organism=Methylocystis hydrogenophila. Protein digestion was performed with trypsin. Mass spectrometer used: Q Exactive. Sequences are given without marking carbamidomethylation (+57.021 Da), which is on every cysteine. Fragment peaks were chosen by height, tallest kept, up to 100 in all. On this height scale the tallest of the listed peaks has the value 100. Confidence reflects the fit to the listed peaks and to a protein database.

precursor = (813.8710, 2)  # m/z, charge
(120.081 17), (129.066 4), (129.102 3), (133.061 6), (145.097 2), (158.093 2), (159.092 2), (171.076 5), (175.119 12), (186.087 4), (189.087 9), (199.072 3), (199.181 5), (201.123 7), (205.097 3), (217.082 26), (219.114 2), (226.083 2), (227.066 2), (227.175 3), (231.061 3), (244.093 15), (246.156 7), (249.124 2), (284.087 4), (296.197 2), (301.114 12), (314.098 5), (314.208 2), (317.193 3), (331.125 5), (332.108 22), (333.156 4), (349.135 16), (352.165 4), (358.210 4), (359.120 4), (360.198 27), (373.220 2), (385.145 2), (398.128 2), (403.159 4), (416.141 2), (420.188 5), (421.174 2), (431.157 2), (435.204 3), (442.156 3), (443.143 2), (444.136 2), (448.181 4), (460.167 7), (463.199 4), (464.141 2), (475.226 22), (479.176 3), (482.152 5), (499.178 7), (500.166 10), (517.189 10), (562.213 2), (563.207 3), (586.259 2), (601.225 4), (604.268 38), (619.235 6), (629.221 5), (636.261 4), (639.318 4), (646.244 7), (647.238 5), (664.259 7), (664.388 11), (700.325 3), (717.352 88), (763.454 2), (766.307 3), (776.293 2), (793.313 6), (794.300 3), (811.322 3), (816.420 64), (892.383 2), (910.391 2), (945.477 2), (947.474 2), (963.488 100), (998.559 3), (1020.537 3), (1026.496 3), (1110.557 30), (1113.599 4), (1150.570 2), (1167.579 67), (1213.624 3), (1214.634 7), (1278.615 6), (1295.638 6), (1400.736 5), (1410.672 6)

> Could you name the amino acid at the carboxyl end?
It is arginine (R).

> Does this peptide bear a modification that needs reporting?
No, nothing to report.

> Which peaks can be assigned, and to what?
175.119: y1
246.156: y2
360.198: y3
475.226: y4
604.268: y5
717.352: y6
816.420: y7
963.488: y8
1110.557: y9
1167.579: y10
1295.638: y11
1410.672: y12
217.082: b2
332.108: b3
460.167: b4
517.189: b5
664.259: b6
811.322: b7
910.391: b8
158.093: y1-NH3
586.259: y5-H2O
700.325: y6-NH3
945.477: y8-H2O
1278.615: y11-NH3
639.318: y11-H2O++
199.072: b2-H2O
314.098: b3-H2O
442.156: b4-H2O
443.143: b4-NH3
499.178: b5-H2O
500.166: b5-NH3
646.244: b6-H2O
793.313: b7-H2O
794.300: b7-NH3
892.383: b8-H2O
189.087: a2
636.261: a6
186.087: int(QG)
205.097: int(GF)
231.061: int(DD)
244.093: int(DQ)
301.114: int(DQG)
333.156: int(QGF)
352.165: int(GFF)
359.120: int(DDQ)
416.141: int(DDQG)
448.181: int(DQGF)
120.081: Imm-F

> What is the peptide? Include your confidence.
{"TDDQGFFVLEDNAR": "99%"}

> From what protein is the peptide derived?
Circularly permuted type 2 ATP-grasp protein (F7D13_05980, A0ABX6EI33, Methylocystis rosea), residues 151 to 164 (other genes whose proteins hold it: 1).

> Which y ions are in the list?
y1, y2, y3, y4, y5, y6, y7, y8, y9, y10, y11 and y12.